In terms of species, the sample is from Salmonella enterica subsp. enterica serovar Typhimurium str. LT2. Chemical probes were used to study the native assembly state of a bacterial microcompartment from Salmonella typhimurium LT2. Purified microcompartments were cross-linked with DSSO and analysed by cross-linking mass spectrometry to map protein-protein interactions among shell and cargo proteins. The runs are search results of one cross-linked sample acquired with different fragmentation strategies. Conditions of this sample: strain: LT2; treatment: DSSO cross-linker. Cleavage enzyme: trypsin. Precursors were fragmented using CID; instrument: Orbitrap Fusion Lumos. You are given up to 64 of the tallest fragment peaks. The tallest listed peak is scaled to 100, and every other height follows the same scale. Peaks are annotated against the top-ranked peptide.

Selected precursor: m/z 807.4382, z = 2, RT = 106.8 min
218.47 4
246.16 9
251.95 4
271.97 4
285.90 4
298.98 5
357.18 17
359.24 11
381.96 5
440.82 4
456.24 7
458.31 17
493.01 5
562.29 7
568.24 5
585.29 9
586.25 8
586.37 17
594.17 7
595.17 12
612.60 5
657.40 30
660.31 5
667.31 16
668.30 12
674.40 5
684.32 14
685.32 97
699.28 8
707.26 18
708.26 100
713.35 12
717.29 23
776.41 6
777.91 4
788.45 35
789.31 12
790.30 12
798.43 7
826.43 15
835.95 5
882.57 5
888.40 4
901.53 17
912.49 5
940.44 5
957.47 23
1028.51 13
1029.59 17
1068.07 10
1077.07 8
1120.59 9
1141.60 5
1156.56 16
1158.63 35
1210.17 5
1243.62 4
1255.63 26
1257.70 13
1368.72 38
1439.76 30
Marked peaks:
246.16: y2
359.24: y3
458.31: y4
586.37: y5
657.40: y6
788.45: y7
901.53: y8
1029.59: y9
1158.63: y10
1257.70: y11
357.18: b3
456.24: b4
585.29: b5
713.35: b6
826.43: b7
957.47: b8
1028.51: b9
1156.56: b10
1255.63: b11
1368.72: b12
1439.76: b13
1141.60: y10-NH3
940.44: b8-NH3
798.43: p-H2O 2+
Best hit: NELVEQIMAQVIAR (confidence 0.99)
Precursor error: +0.7 ppm | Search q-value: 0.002 | Measured neutral mass: 1612.862 Da | Termini: one end was not made by the enzyme